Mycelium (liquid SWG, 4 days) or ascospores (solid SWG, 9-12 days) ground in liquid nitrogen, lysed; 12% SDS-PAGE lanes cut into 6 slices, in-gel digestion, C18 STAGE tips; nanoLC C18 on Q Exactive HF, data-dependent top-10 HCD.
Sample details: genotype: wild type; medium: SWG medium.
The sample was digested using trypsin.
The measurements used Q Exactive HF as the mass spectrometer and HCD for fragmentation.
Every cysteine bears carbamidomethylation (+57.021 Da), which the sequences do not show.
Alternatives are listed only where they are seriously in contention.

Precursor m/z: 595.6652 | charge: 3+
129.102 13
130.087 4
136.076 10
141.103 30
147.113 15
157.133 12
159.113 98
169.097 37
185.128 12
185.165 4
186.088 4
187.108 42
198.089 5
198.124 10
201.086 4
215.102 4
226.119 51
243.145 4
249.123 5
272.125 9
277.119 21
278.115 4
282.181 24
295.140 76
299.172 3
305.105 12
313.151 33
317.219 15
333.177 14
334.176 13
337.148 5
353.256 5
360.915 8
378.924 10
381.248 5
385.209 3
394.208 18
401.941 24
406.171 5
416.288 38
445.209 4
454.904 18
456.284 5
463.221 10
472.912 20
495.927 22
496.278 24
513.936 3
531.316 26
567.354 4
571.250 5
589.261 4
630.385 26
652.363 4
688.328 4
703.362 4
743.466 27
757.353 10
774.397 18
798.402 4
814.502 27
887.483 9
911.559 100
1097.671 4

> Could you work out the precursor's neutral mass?
1783.974 Da, i.e. (m/z − 1.00728) × 3.

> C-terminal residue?
Lysine (K)

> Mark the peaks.
147.113  y(1)
317.219  y(3)
159.113  y(3)^2
416.288  y(4)
531.316  y(5)
630.385  y(6)
743.466  y(7)
814.502  y(8)
911.559  y(9)
456.284  y(9)^2
1097.671  y(11)
187.108  b(2)
334.176  b(3)
463.221  b(4)
688.328  b(6)
129.102  y(1)-H2O
130.087  y(1)-NH3
169.097  b(2)-H2O
445.209  b(4)-H2O
757.353  b(7)-H2O
157.133  int. AL-CO
185.128  int. AL
198.124  int. PQ-CO
215.102  int. VD
226.119  int. PQ
249.123  int. FE-CO
272.125  int. DVG
277.119  int. FE
282.181  int. PAL
295.140  int. PQS-H2O
313.151  int. PQS
381.248  int. VPAL
385.209  int. DVGL
496.278  int. PALVD

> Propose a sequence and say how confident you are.
SVFEPQSVPALVDVGLK
Assignment confidence: 99%

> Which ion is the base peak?
The m/z 911.559 peak is y(9), meaning the last 9 residues (PALVDVGLK), charge 1+.